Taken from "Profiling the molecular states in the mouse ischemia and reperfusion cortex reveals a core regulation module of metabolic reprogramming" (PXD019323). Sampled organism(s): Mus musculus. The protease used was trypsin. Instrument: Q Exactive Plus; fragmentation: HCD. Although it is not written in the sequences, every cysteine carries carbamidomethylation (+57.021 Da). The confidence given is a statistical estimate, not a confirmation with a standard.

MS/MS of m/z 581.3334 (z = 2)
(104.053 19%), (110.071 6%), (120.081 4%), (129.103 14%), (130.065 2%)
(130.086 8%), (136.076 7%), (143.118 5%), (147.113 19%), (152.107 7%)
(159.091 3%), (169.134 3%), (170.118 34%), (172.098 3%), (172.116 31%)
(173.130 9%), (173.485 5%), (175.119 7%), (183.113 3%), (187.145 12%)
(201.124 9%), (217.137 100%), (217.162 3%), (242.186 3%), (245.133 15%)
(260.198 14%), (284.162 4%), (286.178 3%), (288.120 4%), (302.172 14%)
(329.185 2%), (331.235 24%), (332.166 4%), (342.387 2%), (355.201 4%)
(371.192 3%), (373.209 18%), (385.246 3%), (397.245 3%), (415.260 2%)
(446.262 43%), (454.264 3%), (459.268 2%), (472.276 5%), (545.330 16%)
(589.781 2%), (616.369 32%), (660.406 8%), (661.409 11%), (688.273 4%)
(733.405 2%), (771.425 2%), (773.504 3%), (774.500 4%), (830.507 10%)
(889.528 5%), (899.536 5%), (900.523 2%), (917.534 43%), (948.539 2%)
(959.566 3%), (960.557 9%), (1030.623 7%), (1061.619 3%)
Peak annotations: 217.14 a2 | 446.26 y4 | 917.53 y8 | 616.37 y6 | 331.24 y3 | 147.11 y1 | 104.05 Imm-M | 373.21 int(SK[hydroxyisobutyryl]A) | 545.33 y5 | 245.13 b2 | 302.17 int(SK[hydroxyisobutyryl]) | 129.10 y1-H2O | 260.20 y2 | 830.51 y7 | 201.12 int(LS) | 173.13 int(LS-CO) | 130.09 y1-NH3 | 1030.62 y9 | 472.28 int(SK[hydroxyisobutyryl]AV) | 284.16 int(SK[hydroxyisobutyryl]-H2O) | 355.20 int(SK[hydroxyisobutyryl]A-H2O) | 332.17 b3 | 183.11 int(LS-H2O) | 286.18 int(K[hydroxyisobutyryl]A) | 397.25 int(LSK[hydroxyisobutyryl]-H2O) | 385.25 int(K[hydroxyisobutyryl]AV) | 242.19 y2-H2O | 459.27 y8 2+ | 415.26 int(LSK[hydroxyisobutyryl])
Rank 1: MLSK[hydroxyisobutyryl]AVDALK
Reliability: 0.90
Modifications: hydroxyisobutyrylation on K4
Molecular formula: C51H92N12O16S
Calculated mass: 1160.6475 Da
Precursor error: +4.1 ppm
Intensity explained: 68%
Cleavages seen: 9 of 9
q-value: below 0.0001
Protein: Methylglutaconyl-CoA hydratase, mitochondrial (Auh, Q9JLZ3)
Residues: 85-94
Organism: Mus musculus
Neutral mass: 1160.652 Da